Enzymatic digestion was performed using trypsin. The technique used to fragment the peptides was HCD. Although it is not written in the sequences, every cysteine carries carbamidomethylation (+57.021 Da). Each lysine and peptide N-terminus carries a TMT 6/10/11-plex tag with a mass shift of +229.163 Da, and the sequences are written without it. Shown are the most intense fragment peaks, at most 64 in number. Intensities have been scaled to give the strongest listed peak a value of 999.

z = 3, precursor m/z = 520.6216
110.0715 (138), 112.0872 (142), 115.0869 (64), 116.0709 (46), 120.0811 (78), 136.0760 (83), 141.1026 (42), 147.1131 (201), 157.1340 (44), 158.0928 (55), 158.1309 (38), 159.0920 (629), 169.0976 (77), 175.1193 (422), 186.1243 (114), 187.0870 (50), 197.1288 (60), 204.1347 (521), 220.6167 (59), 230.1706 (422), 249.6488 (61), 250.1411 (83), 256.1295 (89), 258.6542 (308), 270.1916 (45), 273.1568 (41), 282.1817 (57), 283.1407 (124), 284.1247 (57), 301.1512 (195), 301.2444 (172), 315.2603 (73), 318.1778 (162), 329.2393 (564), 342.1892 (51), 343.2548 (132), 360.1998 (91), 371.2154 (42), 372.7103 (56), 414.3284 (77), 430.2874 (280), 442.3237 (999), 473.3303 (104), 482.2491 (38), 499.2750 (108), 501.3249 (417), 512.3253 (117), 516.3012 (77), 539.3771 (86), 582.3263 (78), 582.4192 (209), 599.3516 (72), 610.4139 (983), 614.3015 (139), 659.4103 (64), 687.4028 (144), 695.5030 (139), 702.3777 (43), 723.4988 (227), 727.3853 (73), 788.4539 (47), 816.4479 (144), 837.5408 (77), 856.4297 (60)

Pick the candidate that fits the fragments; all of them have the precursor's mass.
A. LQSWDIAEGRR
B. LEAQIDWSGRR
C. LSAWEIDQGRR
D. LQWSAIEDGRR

Select C (LSAWEIDQGRR).

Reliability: 0.99
Assigned peaks:
y1 +R: 175.1193
y4 +QGR: 516.3012
y4++: 258.6542
y6++ +ID: 372.7103
b1 +L: 343.2548
b2 +S: 430.2874
b3 +A: 501.3249
b4 +W: 687.4028
b5 +E: 816.4479
y1-NH3: 158.0928
y3-NH3: 371.2154
y4-NH3: 499.2750
y4-NH3++: 250.1411
y5-NH3: 614.3015
y6-NH3: 727.3853
y7-NH3: 856.4297
a1: 315.2603
a3: 473.3303
a4: 659.4103
a5: 788.4539
internal-QGR: 342.1892
Imm-R-NH3: 112.0872
Imm-W: 159.0920
cleaved tag: 230.1706